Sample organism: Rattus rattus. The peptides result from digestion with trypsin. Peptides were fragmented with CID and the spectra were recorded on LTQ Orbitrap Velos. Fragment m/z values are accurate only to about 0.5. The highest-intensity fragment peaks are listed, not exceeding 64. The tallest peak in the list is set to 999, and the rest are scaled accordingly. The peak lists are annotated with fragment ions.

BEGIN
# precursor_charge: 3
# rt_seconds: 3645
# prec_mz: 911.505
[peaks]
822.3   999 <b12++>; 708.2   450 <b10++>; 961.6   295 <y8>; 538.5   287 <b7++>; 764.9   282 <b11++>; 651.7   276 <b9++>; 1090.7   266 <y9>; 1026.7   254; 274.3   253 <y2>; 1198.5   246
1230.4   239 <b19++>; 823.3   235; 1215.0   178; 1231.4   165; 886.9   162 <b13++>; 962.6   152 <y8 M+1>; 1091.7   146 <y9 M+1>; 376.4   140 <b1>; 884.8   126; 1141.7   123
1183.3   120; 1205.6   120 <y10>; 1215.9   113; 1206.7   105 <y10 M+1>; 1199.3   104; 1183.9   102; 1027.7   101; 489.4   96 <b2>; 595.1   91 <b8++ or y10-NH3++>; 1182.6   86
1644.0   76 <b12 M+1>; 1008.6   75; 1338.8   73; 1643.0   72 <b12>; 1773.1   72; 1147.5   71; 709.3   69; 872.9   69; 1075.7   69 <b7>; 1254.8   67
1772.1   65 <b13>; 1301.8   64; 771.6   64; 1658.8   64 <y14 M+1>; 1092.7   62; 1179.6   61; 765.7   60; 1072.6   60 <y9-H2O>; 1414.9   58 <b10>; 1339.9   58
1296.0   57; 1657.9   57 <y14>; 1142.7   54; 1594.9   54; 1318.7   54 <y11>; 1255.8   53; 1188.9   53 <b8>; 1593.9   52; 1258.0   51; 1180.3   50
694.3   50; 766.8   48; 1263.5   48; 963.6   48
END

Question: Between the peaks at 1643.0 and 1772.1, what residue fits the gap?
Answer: Peak-to-peak difference 129.1; matches glutamate (E), residue mass 129.0.

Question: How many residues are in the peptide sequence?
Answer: 21 amino acid residues.

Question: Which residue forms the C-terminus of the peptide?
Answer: Arginine (R)

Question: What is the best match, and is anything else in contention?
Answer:
- (itraq8)-ALFARPDLLLLDEPTNM(ox)LDVR [near certain]

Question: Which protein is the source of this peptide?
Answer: ATP-binding cassette sub-family F member 3 (Abcf3, Q66H39, Rattus norvegicus), residues 341 to 361.